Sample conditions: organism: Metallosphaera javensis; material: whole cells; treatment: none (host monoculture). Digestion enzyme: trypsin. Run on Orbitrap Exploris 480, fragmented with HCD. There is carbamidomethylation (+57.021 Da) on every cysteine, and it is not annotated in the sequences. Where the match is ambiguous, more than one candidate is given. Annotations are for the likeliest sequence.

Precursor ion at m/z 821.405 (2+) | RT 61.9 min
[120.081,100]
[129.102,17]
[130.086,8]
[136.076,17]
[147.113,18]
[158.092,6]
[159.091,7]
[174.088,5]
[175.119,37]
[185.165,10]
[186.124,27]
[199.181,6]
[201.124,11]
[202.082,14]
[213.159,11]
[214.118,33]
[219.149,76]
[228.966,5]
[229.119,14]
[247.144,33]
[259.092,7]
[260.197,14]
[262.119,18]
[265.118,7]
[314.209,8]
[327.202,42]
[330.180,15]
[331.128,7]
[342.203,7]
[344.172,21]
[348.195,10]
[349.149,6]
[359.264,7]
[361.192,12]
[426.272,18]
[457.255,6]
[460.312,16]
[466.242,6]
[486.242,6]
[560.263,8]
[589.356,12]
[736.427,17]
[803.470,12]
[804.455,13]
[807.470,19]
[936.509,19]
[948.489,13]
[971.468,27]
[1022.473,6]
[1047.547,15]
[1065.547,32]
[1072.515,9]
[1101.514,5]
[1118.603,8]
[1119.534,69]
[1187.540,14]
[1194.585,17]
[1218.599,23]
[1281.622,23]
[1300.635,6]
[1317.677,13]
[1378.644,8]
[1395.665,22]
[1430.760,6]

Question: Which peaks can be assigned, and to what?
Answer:
  120.081 immonium F
  219.149 a2
  247.144 b2
  1065.547 y9
  1281.622 y11
  1395.665 y12
  807.470 y7
  936.509 y8
  262.119 int FN
  147.113 y1
  1194.585 y10
  736.427 y6
  129.102 y1-H2O
  460.312 y4
  1047.547 y9-H2O
  260.197 y2
  202.082 int NS
  589.356 y5
  361.192 b3
  213.159 int VL
  201.124 int TV
  185.165 int VL-CO
  1378.644 y12-NH3
  130.086 y1-NH3
  314.209 int TVL
  331.128 int NSE
  359.264 y3
  259.092 int EE
  349.149 int FNS
  174.088 int NS-CO

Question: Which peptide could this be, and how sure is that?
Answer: VFNSEEEAFETVLK
Estimated confidence: firm

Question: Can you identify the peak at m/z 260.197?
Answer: The identity of the m/z 260.197 peak is y2: the last 2 residues (LK), charge 1+.